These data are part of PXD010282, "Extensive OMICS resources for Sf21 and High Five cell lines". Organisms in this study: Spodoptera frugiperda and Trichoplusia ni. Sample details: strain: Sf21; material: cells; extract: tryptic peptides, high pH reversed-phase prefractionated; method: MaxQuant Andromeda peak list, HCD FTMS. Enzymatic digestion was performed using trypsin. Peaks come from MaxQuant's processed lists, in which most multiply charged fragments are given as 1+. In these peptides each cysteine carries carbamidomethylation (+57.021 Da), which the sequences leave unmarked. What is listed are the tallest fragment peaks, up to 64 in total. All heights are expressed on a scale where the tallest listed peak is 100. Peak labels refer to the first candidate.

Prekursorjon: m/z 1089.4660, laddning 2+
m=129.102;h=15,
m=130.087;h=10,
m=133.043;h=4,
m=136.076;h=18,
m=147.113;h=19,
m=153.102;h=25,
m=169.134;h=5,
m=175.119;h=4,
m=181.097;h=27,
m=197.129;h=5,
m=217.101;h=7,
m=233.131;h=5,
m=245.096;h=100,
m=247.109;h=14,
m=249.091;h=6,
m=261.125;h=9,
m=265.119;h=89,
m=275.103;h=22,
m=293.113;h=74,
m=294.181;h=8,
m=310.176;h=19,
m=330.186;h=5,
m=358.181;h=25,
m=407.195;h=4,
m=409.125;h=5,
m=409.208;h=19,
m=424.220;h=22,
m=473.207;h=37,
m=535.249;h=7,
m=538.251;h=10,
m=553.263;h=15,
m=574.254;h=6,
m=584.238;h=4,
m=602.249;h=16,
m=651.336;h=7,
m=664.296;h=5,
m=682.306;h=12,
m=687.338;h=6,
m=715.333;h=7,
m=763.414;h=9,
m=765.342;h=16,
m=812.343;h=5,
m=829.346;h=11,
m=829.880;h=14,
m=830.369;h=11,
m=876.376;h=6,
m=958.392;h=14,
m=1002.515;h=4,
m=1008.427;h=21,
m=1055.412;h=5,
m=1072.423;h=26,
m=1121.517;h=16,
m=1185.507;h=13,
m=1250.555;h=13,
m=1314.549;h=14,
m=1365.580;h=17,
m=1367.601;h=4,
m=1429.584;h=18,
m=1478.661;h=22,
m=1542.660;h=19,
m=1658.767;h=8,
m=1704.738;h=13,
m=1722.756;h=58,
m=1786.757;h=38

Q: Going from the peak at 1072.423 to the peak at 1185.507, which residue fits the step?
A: A gap of 113.084 fits leucine or isoleucine (L/I), residue mass 113.084.

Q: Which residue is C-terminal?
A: The residue is lysine (K).

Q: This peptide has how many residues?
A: Length: 17 residues.

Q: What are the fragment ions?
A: y1 +K at 147.113; y2 +Y at 310.176; y3 +N at 424.220; y4 +E at 553.263; y5 +E at 682.306; y6 +M[+15.9949] at 829.346; y7 +E at 958.392; y8 +N at 1072.423; y9 +L at 1185.507; y10 +E at 1314.549; y11 +D at 1429.584; y12 +L at 1542.660; y14 +PM[+15.9949] at 1786.757; b2 +EY at 293.113; y1-H2O at 129.102; y1-NH3 at 130.087; y3-NH3 at 407.195; y4-H2O at 535.249; y5-H2O at 664.296; y6-CH4SO at 765.342; y8-CH4SO at 1008.427; y8-NH3 at 1055.412; y9-CH4SO at 1121.517; y10-CH4SO at 1250.555; y11-CH4SO at 1365.580; y12-CH4SO at 1478.661; y14-CH4SO at 1722.756; b2-H2O at 275.103; a2 at 265.119; int VP-CO at 169.134; int VP at 197.129; int PM[+15.9949]-CO at 217.101; int PM[+15.9949] at 245.096; int PM[+15.9949]L at 358.181; int PM[+15.9949]LD at 473.207; int PM[+15.9949]LDE at 602.249; int PM[+15.9949]LDEL at 715.333; imm Y at 136.076

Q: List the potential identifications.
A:
#1 EYVPM[+15.9949]LDELNEM[+15.9949]EENYK (confident)